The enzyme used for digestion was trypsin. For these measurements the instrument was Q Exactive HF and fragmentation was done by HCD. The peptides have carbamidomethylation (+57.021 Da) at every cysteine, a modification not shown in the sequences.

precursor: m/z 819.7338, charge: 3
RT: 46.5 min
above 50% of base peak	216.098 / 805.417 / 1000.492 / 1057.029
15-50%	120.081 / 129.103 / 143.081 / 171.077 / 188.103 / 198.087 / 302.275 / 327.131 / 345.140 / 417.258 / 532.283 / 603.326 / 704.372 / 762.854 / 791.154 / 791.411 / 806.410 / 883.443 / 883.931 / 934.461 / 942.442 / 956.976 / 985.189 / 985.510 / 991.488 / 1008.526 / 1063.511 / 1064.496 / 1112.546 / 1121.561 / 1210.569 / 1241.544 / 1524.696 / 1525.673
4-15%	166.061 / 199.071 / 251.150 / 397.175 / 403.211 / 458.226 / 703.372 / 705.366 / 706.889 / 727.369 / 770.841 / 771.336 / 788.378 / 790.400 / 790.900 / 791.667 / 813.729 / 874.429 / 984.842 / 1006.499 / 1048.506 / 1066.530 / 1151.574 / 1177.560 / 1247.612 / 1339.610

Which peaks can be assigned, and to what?
y3+ +NRK at 417.258, y4+ +D at 532.283, y5+ +A at 603.326, y6+ +T at 704.372, y7+ +T at 805.417, y7++ at 403.211, y8+ +E at 934.461, y9+ +E at 1063.511, y10+ +F at 1210.569, y11+ +E at 1339.610, y13+ +GQ at 1524.696, y13++ at 762.854, y15++ +KL at 883.443, y16++ +F at 956.976, y17++ +S at 1000.492, y18++ +I at 1057.029, y19++ +E at 1121.561, b2+ +NT at 216.098, b3+ +E at 345.140, b4+ +I at 458.226, b11+ at 1247.612, y1-H2O+ at 129.103, y7-NH3+ at 788.378, y15-H2O++ at 874.429, y17-H2O++ at 991.488, y18-NH3++ at 1048.506, y19-H2O++ at 1112.546, b2-H2O+ at 198.087, b2-NH3+ at 199.071, b3-H2O+ at 327.131, a2+ at 188.103, precursor-H2O+++ at 813.729, Imm-F at 120.081

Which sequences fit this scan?
#1 NTEISFKLGQEFEETTADNRK 99%

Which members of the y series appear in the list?
y3, y4, y5, y6, y7, y8, y9, y10, y11, y13, y15, y16, y17, y18 and y19.

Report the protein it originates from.
Myelin P2 protein (PMP2, P02689), residues 60 to 80.